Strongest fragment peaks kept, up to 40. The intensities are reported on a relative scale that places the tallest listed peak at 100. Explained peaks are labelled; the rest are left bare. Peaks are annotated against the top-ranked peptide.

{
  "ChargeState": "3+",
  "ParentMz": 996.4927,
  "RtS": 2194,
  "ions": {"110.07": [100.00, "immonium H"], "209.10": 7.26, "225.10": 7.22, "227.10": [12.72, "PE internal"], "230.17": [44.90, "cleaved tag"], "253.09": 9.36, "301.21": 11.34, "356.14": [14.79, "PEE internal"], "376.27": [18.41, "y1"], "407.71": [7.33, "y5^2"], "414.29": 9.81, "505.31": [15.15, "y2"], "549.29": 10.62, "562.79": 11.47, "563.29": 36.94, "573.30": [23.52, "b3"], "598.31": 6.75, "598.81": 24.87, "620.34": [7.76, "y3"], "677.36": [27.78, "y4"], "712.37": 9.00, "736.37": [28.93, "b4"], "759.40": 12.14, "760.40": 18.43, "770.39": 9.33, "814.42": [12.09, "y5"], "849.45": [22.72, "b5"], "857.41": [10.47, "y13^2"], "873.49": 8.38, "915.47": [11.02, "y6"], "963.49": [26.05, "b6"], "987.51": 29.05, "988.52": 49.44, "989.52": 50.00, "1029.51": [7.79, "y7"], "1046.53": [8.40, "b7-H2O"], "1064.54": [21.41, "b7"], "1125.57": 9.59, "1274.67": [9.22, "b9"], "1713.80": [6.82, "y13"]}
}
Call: [TMT6plex]-LDDYLNTPLPEEIDTNTHGDEK[TMT6plex]
Estimated confidence: very strong, 99%
Chemical formula: C124[13C]8H205N29[15N]2O47
Theoretical neutral mass: 2986.4813 Da
Precursor mass error: -8.4 ppm
Matched intensity: 57%
Bond coverage: 13 of 21
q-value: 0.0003
Order taken from the database: L1-D3, P8-L9, P10-T15

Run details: Protease: trypsin. Precursor fragmentation: HCD.